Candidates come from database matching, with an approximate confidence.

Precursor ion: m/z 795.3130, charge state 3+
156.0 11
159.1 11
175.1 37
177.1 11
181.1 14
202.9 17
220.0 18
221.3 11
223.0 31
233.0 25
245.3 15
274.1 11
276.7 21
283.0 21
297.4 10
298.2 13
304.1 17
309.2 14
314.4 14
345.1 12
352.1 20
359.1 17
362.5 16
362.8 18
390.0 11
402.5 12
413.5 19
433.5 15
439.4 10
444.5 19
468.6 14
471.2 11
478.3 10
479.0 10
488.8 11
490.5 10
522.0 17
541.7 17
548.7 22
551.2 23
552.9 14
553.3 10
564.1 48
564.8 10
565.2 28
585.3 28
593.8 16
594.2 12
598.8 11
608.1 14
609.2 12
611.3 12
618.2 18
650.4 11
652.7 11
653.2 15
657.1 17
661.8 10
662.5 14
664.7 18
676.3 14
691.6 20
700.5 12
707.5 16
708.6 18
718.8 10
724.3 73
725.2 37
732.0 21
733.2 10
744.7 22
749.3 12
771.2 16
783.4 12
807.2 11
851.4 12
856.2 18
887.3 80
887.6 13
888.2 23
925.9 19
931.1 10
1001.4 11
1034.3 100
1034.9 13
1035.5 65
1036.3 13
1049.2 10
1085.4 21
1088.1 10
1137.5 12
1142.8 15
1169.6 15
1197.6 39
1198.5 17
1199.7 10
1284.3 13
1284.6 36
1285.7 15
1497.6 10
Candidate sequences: {"VN[Deamidated]HKEEDSC[Carbamidomethyl]SYFYC[Carbamidomethyl]MEER": "95%"}
Modified residues: deamidation on N2, carbamidomethylation on C9 and carbamidomethylation on C14
Theoretical neutral mass: 2382.9191 Da
Share of listed intensity explained: 32%
Bonds covered: 10 of 17
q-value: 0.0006
From protein: Murinoglobulin-1 (Mug1, P28665)
Organism: Mus musculus
Precursor neutral mass: 2382.917 Da
Residues the ladder does not order: V1-N2, K4-C9, M15-E16
Annotation: {"y1": 175.1, "y2": 304.1, "y4": 564.1, "y5": 724.3, "y5++": 362.8, "y6": 887.3, "y7": 1034.3, "y8": 1197.6, "y9": 1284.6, "y16++": 1085.4, "b3": 352.1, "b10++": 594.2, "b12": 1497.6, "b12++": 749.3, "y5 isotope": 725.2, "y8 isotope": 1198.5, "y9 isotope": 1285.7}

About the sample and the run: Material from Mus musculus was analysed. Digestion of the proteins employed trypsin. Fragment m/z values are accurate only to about 0.5.